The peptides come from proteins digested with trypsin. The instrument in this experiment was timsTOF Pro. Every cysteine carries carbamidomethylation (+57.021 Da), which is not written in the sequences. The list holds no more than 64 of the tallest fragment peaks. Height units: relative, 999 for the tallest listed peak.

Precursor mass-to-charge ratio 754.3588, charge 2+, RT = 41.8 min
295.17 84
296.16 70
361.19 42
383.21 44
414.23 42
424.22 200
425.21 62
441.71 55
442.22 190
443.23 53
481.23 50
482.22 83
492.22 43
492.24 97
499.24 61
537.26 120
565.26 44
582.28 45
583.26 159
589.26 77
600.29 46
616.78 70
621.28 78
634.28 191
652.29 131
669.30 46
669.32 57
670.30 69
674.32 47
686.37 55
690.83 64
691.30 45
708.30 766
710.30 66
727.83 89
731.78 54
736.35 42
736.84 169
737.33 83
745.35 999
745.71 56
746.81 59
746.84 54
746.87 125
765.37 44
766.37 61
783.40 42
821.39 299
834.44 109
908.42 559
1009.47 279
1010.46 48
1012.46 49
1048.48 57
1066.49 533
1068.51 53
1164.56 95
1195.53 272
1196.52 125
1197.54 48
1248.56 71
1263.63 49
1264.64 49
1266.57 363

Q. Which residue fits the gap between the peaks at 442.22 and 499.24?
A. A gap of 57.02 fits glycine (G), residue mass 57.02.

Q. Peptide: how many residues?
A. A total of 13 residues.

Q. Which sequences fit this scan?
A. QIAEGTSISEMWR
Estimated probability: 99%

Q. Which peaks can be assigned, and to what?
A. y(2) +WR (361.19), y(3) +M (492.24), y(4) +E (621.28), y(5) +S (708.30), y(6) +I (821.39), y(7) +S (908.42), y(8) +T (1009.47), y(9) +G (1066.49), y(10) +E (1195.53), y(11) +A (1266.57), b(4) (442.22), b(5) +G (499.24), b(6) +T (600.29), y(9)-H2O (1048.48), y(10)-H2O++ (589.26), y(11)-H2O (1248.56), b(3)-H2O (295.17), b(3)-NH3 (296.16), b(4)-H2O (424.22), b(5)-H2O (481.23), b(5)-NH3 (482.22), b(6)-H2O (582.28), b(6)-NH3 (583.26), b(7)-H2O (669.32), b(7)-NH3 (670.30), a(4) (414.23), prec-H2O++ (745.35)